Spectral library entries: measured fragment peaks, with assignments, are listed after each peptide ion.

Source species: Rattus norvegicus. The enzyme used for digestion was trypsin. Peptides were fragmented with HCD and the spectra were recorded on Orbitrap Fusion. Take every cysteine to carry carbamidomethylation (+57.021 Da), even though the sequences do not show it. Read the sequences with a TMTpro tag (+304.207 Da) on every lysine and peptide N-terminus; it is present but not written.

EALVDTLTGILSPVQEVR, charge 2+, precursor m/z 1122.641
158.092 ... 5 <y1-NH3>
173.501 ... 11
175.119 ... 31 <y1>
230.170 ... 24
232.177 ... 4
233.180 ... 10
257.160 ... 4 <y2-NH3>
258.108 ... 5 <QE internal>
274.187 ... 37 <y2>
301.139 ... 4
305.214 ... 15 <tag ion>
325.187 ... 13 <PVQ internal>
357.177 ... 5 <VQE internal>
403.230 ... 5 <y3>
406.262 ... 19 <a1>
434.257 ... 100 <b1>
454.229 ... 13 <PVQE internal>
477.299 ... 13 <a2>
505.294 ... 83 <b2>
514.262 ... 6 <y4-NH3>
531.288 ... 6 <y4>
541.261 ... 5
590.383 ... 18 <a3>
593.836 ... 5
594.336 ... 7
618.378 ... 82 <b3>
689.451 ... 6 <a4>
710.383 ... 10 <y6-NH3>
717.446 ... 42 <b4>
727.409 ... 25 <y6>
797.415 ... 4 <y7-NH3>
814.441 ... 20 <y7>
832.473 ... 50 <b5>
915.510 ... 9 <b6-H2O>
927.525 ... 16 <y8>
933.520 ... 20 <b6>
1028.594 ... 4 <b7-H2O>
1029.597 ... 6
1040.609 ... 5 <y9>
1041.612 ... 5 <y9 iso1>
1046.605 ... 9 <b7>
1097.630 ... 19 <y10>
1098.633 ... 24 <y10 iso1>
1114.137 ... 22 <precursor-NH3^2+>
1147.651 ... 6 <b8>
1148.654 ... 7 <b8 iso1>
1187.667 ... 4
1198.677 ... 21 <y11>
1199.681 ... 33
1204.674 ... 8 <b9>
1311.761 ... 9 <y12>
1312.764 ... 13 <y12 iso1>
1317.754 ... 6 <b10>
1318.761 ... 10
1369.787 ... 4
1412.810 ... 29 <y13>
1413.813 ... 62
1431.843 ... 4
1527.836 ... 12 <y14>
1528.839 ... 33
1626.902 ... 6 <y15>
1627.908 ... 23
1740.992 ... 9
1812.030 ... 18
Match probability: 0.99

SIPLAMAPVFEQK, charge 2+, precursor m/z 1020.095
169.134 ... 4 <PV-CO internal>
173.500 ... 5
183.149 ... 5 <IP-CO internal>
197.128 ... 4 <PV internal>
211.144 ... 5 <IP internal>
230.170 ... 14
232.177 ... 3
233.180 ... 6
248.194 ... 2
282.181 ... 12 <PLA internal>
305.214 ... 17 <tag ion>
344.197 ... 4 <PVF internal>
353.218 ... 3
362.236 ... 3
364.251 ... 10 <a1>
374.236 ... 13
385.227 ... 3
388.288 ... 7
391.243 ... 4
392.246 ... 100 <b1>
413.222 ... 6 <PLAM internal>
451.320 ... 27 <y1>
456.264 ... 4
459.325 ... 4
473.239 ... 4 <PVFE internal>
475.320 ... 2
477.335 ... 29 <a2>
484.259 ... 8 <PLAMA internal>
487.320 ... 18 <b2-H2O>
504.327 ... 3
505.330 ... 72 <b2>
526.307 ... 2 <y6^2+>
561.367 ... 2 <y2-H2O>
562.352 ... 6 <y2-NH3>
579.378 ... 18 <y2>
581.311 ... 2 <PLAMAP internal>
601.298 ... 3 <PVFEQ internal>
602.383 ... 3 <b3>
680.380 ... 2
687.472 ... 7 <a4>
690.411 ... 3 <y3-H2O>
708.421 ... 13 <y3>
715.467 ... 18 <b4>
747.403 ... 2
758.510 ... 4 <a5>
786.504 ... 23 <b5>
822.448 ... 3
855.489 ... 17 <y4>
889.549 ... 2 <a6>
890.474 ... 2
891.474 ... 3
893.483 ... 2
894.485 ... 2
896.493 ... 3
917.545 ... 15 <b6>
954.557 ... 2 <y5>
988.582 ... 14 <b7>
1033.600 ... 2 <y6-H2O>
1051.610 ... 37 <y6>
1122.648 ... 11 <y7>
1184.703 ... 2 <b9>
1253.688 ... 4 <y8>
1324.725 ... 4 <y9>
1534.861 ... 8 <y11>
Match probability: 0.99

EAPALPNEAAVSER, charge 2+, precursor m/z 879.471
169.097 ... 6 <AP internal>
173.499 ... 27
175.119 ... 32 <y1>
212.103 ... 11 <PN internal>
230.170 ... 24
233.180 ... 10
304.161 ... 4 <y2>
305.214 ... 21 <tag ion>
341.145 ... 28 <PNE internal>
374.167 ... 7 <y3-NH3>
388.287 ... 4
391.194 ... 7 <y3>
395.156 ... 4
406.262 ... 24 <a1>
412.182 ... 17 <PNEA internal>
418.298 ... 6
434.257 ... 100 <b1>
451.320 ... 9
466.193 ... 5
477.299 ... 12 <a2>
483.220 ... 17 <PNEAA internal>
490.262 ... 5 <y4>
505.294 ... 54 <b2>
563.807 ... 6
582.287 ... 8 <PNEAAV internal>
596.305 ... 4
602.347 ... 5 <b3>
632.336 ... 30 <y6>
635.368 ... 5
645.389 ... 6 <a4>
663.363 ... 5
670.347 ... 4
673.384 ... 37 <b4>
693.356 ... 5
758.474 ... 9 <a5>
761.378 ... 5 <y7>
786.468 ... 62 <b5>
818.457 ... 21
847.492 ... 5
858.394 ... 4 <y8-NH3>
863.464 ... 4
870.468 ... 4 <precursor-H2O^2+>
870.965 ... 5 <precursor-NH3^2+>
912.443 ... 4
955.448 ... 10 <y9-NH3>
972.474 ... 59 <y9>
1085.557 ... 12 <y10>
1156.595 ... 6 <y11>
1236.621 ... 4 <y12-NH3>
1253.648 ... 64 <y12>
1324.685 ... 48 <y13>
1453.725 ... 6
1525.760 ... 4
1528.770 ... 10
1579.778 ... 9
1582.785 ... 4
1583.793 ... 5
1584.797 ... 6
1585.794 ... 12
1596.799 ... 25
1597.800 ... 46
1600.808 ... 31
1601.812 ... 42
1602.817 ... 56
Match probability: 0.99

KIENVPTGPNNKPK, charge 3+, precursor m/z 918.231
173.497 ... 7
173.501 ... 41
179.170 ... 6
230.170 ... 71
232.177 ... 16
233.180 ... 22
244.129 ... 32
305.214 ... 79 <tag ion>
322.241 ... 8
323.225 ... 13
348.256 ... 8
376.252 ... 8
388.288 ... 29
392.247 ... 35
420.241 ... 10
434.256 ... 8
451.320 ... 32 <y1>
490.326 ... 13 <b3^2+>
527.261 ... 8
547.347 ... 26 <b4^2+>
547.848 ... 31 <b4^2+ iso1>
548.373 ... 100 <y2>
562.314 ... 8
582.883 ... 21
596.880 ... 39 <b5^2+>
637.343 ... 6
647.384 ... 18
653.410 ... 8 <y6^2+>
653.911 ... 10 <y6^2+ iso1>
675.378 ... 22
675.435 ... 8
681.921 ... 15 <y7^2+>
696.432 ... 7
737.517 ... 22 <b1>
746.473 ... 13
762.431 ... 8
780.971 ... 20 <y9^2+>
850.599 ... 14 <b2>
885.480 ... 10
886.479 ... 29
912.559 ... 14 <precursor-NH3^3+>
913.224 ... 13
979.641 ... 7 <b3>
1013.567 ... 15
1026.099 ... 7
1037.632 ... 7
1075.571 ... 9
1093.686 ... 33 <b4>
1103.160 ... 7 <b12^2+>
1103.662 ... 10 <b12^2+ iso1>
1164.759 ... 12 <a5>
1165.761 ... 15 <a5 iso1>
1192.755 ... 36 <b5>
1288.768 ... 10
1290.270 ... 8
1296.781 ... 10
1297.278 ... 19
1298.781 ... 18
1362.834 ... 6 <y7>
1363.835 ... 7 <y7 iso1>
1401.792 ... 9
1406.818 ... 6
1560.933 ... 11 <y9>
1561.939 ... 14 <y9 iso1>
Match probability: 0.99

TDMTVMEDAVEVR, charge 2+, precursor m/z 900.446
158.092 ... 8 <y1-NH3>
171.113 ... 3 <AV internal>
173.497 ... 4
173.502 ... 6
175.119 ... 42 <y1>
201.123 ... 4 <TV internal>
229.118 ... 4 <VE internal>
230.170 ... 16
232.177 ... 3
233.180 ... 7
257.161 ... 10 <y2-NH3>
261.090 ... 4 <ME internal>
274.187 ... 62 <y2>
300.155 ... 3 <AVE internal>
305.214 ... 14 <tag ion>
316.114 ... 3 <EDA internal>
362.235 ... 3
368.192 ... 4
376.117 ... 10 <MED internal>
378.267 ... 3 <a1>
386.203 ... 3 <y3-NH3>
403.230 ... 4 <y3>
406.262 ... 12 <b1>
417.721 ... 11
420.241 ... 10
426.726 ... 5
451.320 ... 6
492.247 ... 3
502.298 ... 4 <y4>
521.289 ... 29 <b2>
573.335 ... 100 <y5>
606.320 ... 4
652.329 ... 11 <b3>
688.362 ... 15 <y6>
735.366 ... 5 <b4-H2O>
745.373 ... 4
753.376 ... 18 <b4>
817.404 ... 4 <y7>
824.449 ... 3 <a5>
834.434 ... 5 <b5-H2O>
852.445 ... 26 <b5>
868.449 ... 4
891.440 ... 6 <precursor-H2O^2+>
948.444 ... 9 <y8>
983.484 ... 6 <b6>
1047.514 ... 7 <y9>
1112.528 ... 5 <b7>
1148.559 ... 10 <y10>
1227.555 ... 11 <b8>
1279.600 ... 33 <y11>
1298.591 ... 6 <b9>
1394.627 ... 7 <y12>
1397.659 ... 4 <b10>
1495.674 ... 4
1526.698 ... 4 <b11>
1570.720 ... 4
1621.722 ... 5
1624.727 ... 3
1625.740 ... 4
1627.742 ... 6
1638.745 ... 15
1639.745 ... 28
1642.758 ... 18
1644.763 ... 28
Match probability: 0.99

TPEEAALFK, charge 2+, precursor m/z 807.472
173.149 ... 4
173.500 ... 10
179.170 ... 3
199.107 ... 4 <PE-CO internal>
218.114 ... 3
227.103 ... 6 <PE internal>
230.170 ... 29
232.177 ... 4
233.180 ... 11
248.194 ... 5
305.214 ... 32 <tag ion>
323.225 ... 4
334.241 ... 5
356.145 ... 15 <PEE internal>
362.236 ... 23
362.272 ... 7
378.267 ... 28 <a1>
388.251 ... 7
388.288 ... 7
405.259 ... 3
406.262 ... 100 <b1>
427.182 ... 10 <PEEA internal>
451.320 ... 46 <y1>
470.224 ... 6
498.219 ... 15 <PEEAA internal>
535.789 ... 2
564.402 ... 2
583.308 ... 6
598.388 ... 40 <y2>
611.303 ... 9 <PEEAAL internal>
632.357 ... 10 <b3>
664.831 ... 3
665.334 ... 3
711.472 ... 21 <y3>
721.874 ... 4
733.405 ... 5 <a4>
761.399 ... 19 <b4>
782.509 ... 19 <y4>
785.893 ... 7
786.395 ... 16
798.468 ... 6 <precursor-H2O^2+>
832.436 ... 18 <b5>
835.427 ... 3
835.930 ... 5
853.546 ... 13 <y5>
875.479 ... 3 <a6>
903.473 ... 24 <b6>
982.587 ... 8 <y6>
988.561 ... 3 <a7>
1016.557 ... 18 <b7>
1048.548 ... 3
1051.557 ... 3
1052.564 ... 3
1053.564 ... 5
1163.627 ... 5 <b8>
1208.683 ... 36 <y8>
1309.732 ... 3
1441.808 ... 3
1452.802 ... 9
1453.802 ... 10
1454.803 ... 11
1456.813 ... 7
1457.817 ... 10
1458.821 ... 17
Match probability: 0.99